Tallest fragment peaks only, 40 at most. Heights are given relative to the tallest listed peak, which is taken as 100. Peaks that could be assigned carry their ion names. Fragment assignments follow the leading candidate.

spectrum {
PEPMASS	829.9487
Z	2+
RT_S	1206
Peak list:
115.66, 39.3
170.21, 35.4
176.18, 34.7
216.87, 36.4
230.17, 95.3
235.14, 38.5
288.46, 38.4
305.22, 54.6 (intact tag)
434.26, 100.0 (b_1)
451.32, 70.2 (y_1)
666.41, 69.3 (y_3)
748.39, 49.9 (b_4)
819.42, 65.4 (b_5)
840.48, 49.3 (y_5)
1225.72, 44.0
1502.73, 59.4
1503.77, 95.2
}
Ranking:
1. (+304.21)-EQGEASSSQK(+304.21), 99%
Modified residues: a TMTpro tag on the N-terminus and a TMTpro tag on K10; Molecular formula: C56[13C]14H117N15[15N]4O26; Precursor mass error: +3.6 ppm; Bonds covered: 5 of 9; From protein: Potassium voltage-gated channel subfamily KQT member 5 (Kcnq5, Q9JK45); Residues: 410-419; Observed mass: 1657.883 Da

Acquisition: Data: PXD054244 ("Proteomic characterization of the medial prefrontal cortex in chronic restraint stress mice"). The analysed material came from Mus musculus. Conditions of this sample: material: medial prefrontal cortex. Digestion of the proteins employed trypsin. Spectra from Orbitrap Fusion Lumos.